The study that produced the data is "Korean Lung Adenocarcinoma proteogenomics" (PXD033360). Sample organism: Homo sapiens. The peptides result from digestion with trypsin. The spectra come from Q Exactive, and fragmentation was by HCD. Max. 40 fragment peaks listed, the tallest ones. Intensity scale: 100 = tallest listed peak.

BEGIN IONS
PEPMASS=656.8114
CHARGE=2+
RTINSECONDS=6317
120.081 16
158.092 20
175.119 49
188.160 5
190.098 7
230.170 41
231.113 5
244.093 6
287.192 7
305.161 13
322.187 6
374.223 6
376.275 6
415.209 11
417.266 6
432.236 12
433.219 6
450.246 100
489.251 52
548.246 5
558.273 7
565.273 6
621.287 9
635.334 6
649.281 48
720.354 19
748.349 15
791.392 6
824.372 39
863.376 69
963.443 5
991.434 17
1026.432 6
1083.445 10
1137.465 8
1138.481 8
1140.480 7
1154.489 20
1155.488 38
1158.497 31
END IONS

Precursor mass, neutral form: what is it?
It comes to 1311.608 Da, via (m/z − 1.00728) × 2.

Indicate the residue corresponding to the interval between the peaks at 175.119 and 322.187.
With a residue mass of 147.068, phenylalanine (F) matches the gap of 147.068.

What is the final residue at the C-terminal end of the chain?
Arginine, R.

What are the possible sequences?
(+229.16)-GSDC(+57.02)VDQFR (99%)

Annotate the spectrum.
450.246 = y3, 863.376 = b6, 489.251 = b3, 175.119 = y1, 649.281 = b4, 230.170 = intact tag, 824.372 = y6, 158.092 = y1-17, 720.354 = a5, 991.434 = b7, 120.081 = imm. F, 748.349 = b5, 305.161 = y2-17, 432.236 = y3-18, 621.287 = a4, 287.192 = b1, 433.219 = y3-17, 244.093 = DQ internal, 322.187 = y2, 565.273 = y4, 374.223 = b2, 1026.432 = y8, 963.443 = a7, 548.246 = y4-17

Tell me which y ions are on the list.
y1, y2, y3, y4, y6 and y8.

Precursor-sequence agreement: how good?
The error is +0.2 ppm, given a calculated m/z of 656.8113.

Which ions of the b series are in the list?
b1, b2, b3, b4, b5, b6 and b7.

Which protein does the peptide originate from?
Mitochondrial intermembrane space import and assembly protein 40 (CHCHD4, Q8N4Q1), residues 84 to 92.